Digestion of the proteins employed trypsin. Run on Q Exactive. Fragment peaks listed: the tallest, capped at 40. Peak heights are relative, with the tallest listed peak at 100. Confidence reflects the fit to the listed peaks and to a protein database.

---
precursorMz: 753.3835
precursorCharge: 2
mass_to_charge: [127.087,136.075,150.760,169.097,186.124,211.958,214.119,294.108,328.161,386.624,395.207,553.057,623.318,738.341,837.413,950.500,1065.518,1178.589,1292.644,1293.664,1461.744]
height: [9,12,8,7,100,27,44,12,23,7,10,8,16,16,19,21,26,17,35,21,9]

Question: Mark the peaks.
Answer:
395.21,y3
623.32,y5
738.34,y6
837.41,y7
950.50,y8
1065.52,y9
1178.59,y10
1292.64,y11
214.12,b2
328.16,b3
186.12,a2
136.08,Y immonium

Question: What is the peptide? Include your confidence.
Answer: NVNLDLVDEVGYR
Conf.: 0.99

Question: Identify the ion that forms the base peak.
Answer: The peak at m/z 186.124 is the ion a2, which here means the first 2 residues (NV), charge 1+, minus CO.

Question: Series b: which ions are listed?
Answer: b2 and b3.

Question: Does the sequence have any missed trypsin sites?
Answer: Missed cleavages: none.

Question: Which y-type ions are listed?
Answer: y3, y5, y6, y7, y8, y9, y10 and y11.